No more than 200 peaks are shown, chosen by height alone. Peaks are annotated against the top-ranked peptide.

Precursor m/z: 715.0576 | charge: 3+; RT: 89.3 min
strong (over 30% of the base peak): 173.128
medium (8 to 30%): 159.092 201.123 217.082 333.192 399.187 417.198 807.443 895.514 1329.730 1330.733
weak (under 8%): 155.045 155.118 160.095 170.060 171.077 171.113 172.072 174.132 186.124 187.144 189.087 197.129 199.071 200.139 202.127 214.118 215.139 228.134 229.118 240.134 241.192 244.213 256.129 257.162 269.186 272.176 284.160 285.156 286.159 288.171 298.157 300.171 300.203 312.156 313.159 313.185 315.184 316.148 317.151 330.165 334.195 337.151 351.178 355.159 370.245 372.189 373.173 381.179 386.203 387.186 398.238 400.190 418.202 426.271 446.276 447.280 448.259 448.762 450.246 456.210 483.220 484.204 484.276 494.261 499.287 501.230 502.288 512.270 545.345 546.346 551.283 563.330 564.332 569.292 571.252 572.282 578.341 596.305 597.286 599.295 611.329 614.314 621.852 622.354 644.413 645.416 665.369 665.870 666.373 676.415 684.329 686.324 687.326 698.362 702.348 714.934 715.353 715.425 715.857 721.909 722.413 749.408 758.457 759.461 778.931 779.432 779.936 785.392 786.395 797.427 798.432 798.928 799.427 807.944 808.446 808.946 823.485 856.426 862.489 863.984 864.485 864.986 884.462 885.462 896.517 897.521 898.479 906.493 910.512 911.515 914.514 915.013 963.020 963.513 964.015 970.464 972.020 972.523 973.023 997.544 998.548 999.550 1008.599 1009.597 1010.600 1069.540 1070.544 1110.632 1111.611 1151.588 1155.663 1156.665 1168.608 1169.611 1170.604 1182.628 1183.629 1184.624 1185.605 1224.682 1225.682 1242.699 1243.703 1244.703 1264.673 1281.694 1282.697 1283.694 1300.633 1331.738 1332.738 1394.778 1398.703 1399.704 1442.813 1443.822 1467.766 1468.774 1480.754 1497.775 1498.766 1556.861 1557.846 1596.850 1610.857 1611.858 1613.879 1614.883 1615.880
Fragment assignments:
333.192: y2 +WK
446.276: y3 +L
545.345: y4 +V
644.413: y5 +V
758.457: y6 +N
895.514: y7 +H
448.259: y7++
1008.599: y8 +I
1155.663: y9 +F
578.341: y9++
1242.699: y10 +S
621.852: y10++
1329.730: y11 +S
665.369: y11++
1442.813: y12 +I
721.909: y12++
1556.861: y13 +N
778.931: y13++
1613.879: y14 +G
807.443: y14++
863.984: y15++ +I
914.514: y16++ +T
972.020: y17++ +D
201.123: b2 +SI
316.148: b3 +D
417.198: b4 +T
315.184: y2-H2O
1224.682: y10-H2O
1225.682: y10-NH3
1596.850: y14-NH3
798.928: y14-NH3++
963.020: y17-H2O++
963.513: y17-NH3++
399.187: b4-H2O
512.270: b5-H2O
569.292: b6-H2O
173.128: a2
171.113: int IG
172.072: int GN
186.124: int NV-CO
187.144: int TI-CO
189.087: int DT-CO
197.129: int TI-H2O
199.071: int DT-H2O
200.139: int NI-CO
214.118: int NV
215.139: int TI
217.082: int DT
228.134: int NI
229.118: int ID
272.176: int LW-CO
285.156: int IGN
300.171: int LW
312.156: int IDT-H2O
313.185: int NVV
330.165: int IDT
351.178: int HNV
372.189: int GNIS
386.203: int TIGN
387.186: int DTIG
398.238: int IGNI
426.271: int NVVL
450.246: int HNVV
159.092: immonium W
160.095: immonium W iso1
174.132: a2 iso1
202.127: b2 iso1
286.159: int IGN iso1
313.159: int IDT-H2O iso1
317.151: b3 iso1
334.195: y2 iso1
400.190: b4-H2O iso1
418.202: b4 iso1
447.280: y3 iso1
448.762: y7++ iso1
546.346: y4 iso1
622.354: y10++ iso1
645.416: y5 iso1
665.870: y11++ iso1
666.373: y11++ iso2
722.413: y12++ iso1
759.461: y6 iso1
779.432: y13++ iso1
779.936: y13++ iso2
799.427: y14-NH3++ iso1
807.944: y14++ iso1
808.446: y14++ iso2
808.946: y14++ iso3
864.485: y15++ iso1
864.986: y15++ iso2
896.517: y7 iso1
897.521: y7 iso2
915.013: y16++ iso1
964.015: y17-NH3++ iso1
972.523: y17++ iso1
973.023: y17++ iso2
1009.597: y8 iso1
1010.600: y8 iso2
1156.665: y9 iso1
1243.703: y10 iso1
1244.703: y10 iso2
1330.733: y11 iso1
1331.738: y11 iso2
1332.738: y11 iso3
1443.822: y12 iso1
1614.883: y14 iso1
1615.880: y14 iso2
Match: SIDTIGNISSFIHNVVLWK (secure, 99%)
PTMs: none | Formula: C99H155N25O28 | Theoretical neutral mass: 2142.1473 Da | Precursor error: +1.7 ppm | Explained intensity: 76% | Cleavages seen: 16 of 18 | Observed mass: 2142.151 Da

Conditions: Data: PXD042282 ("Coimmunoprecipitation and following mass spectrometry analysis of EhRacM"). The sample under study is from Entamoeba histolytica HM-1:IMSS. Recorded for this sample: strain: HM-1:IMSS; material: trophozoites; genotype: empty vector (pEhEx-HA mock); treatment: DSP crosslinking; medium: BIS medium; extract: anti-HA co-immunoprecipitation eluate. Digestion: trypsin. Which instrument? Orbitrap Fusion Lumos.